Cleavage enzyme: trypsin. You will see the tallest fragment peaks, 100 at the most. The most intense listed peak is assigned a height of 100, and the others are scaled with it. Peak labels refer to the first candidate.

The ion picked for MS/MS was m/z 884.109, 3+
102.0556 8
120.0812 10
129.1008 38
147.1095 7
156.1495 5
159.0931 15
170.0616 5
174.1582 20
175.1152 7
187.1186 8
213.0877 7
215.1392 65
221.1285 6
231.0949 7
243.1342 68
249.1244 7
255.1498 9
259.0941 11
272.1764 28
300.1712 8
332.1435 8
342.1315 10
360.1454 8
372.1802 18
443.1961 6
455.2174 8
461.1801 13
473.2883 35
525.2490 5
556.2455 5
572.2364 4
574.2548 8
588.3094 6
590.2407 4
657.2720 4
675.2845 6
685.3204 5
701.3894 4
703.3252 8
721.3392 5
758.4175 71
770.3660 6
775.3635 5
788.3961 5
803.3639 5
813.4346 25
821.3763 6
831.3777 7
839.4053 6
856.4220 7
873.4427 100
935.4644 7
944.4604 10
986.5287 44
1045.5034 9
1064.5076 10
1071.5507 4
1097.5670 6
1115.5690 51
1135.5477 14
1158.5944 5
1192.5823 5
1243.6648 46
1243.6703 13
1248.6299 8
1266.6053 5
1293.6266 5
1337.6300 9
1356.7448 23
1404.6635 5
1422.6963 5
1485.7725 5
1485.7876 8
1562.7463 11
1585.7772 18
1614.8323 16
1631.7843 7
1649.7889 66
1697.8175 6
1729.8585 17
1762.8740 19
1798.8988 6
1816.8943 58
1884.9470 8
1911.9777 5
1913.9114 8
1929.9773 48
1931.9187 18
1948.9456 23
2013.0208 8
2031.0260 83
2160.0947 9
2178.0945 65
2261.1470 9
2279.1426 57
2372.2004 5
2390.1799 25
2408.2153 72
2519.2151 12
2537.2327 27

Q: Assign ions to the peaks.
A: 473.2883 y4; 588.3094 y5 +D; 701.3894 y6 +L; 758.4175 y7 +G; 873.4427 y8 +N[Deamidated]; 986.5287 y9 +I; 1115.5690 y10 +E; 1243.6648 y11 +K; 1356.7448 y12 +I; 1485.7876 y13 +E; 1614.8323 y14 +E; 1729.8585 y15 +D; 1816.8943 y16 +S; 1929.9773 y17 +L; 2031.0260 y18 +T; 2178.0945 y19 +F; 2279.1426 y20 +T; 2537.2327 y22 +EE; 243.1342 b2 +IE; 372.1802 b3 +E; 721.3392 b6 +TFT; 856.4220 y8-NH3; 1097.5670 y10-H2O; 1798.8988 y16-H2O; 1911.9777 y17-H2O; 2013.0208 y18-H2O; 2160.0947 y19-H2O; 2261.1470 y20-H2O; 2390.1799 y21-H2O; 2519.2151 y22-H2O; 455.2174 b4-H2O; 703.3252 b6-H2O; 1931.9187 b17-H2O; 215.1392 a2; 221.1285 internal TF-CO; 249.1244 internal TF; 259.0941 internal EE; 102.0556 E immonium; 120.0812 F immonium

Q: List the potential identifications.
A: IEETFTLSDEEIKEIN[Deamidated]GLDQGLR 0.99

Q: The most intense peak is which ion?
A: The m/z 873.4427 peak is y8, meaning the last 8 residues (NGLDQGLR), charge 1+.

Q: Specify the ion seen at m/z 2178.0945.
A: m/z 2178.0945 is y19: the last 19 residues (FTLSDEEIKEINGLDQGLR), charge 1+.

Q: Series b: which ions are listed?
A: b2, b3 and b6.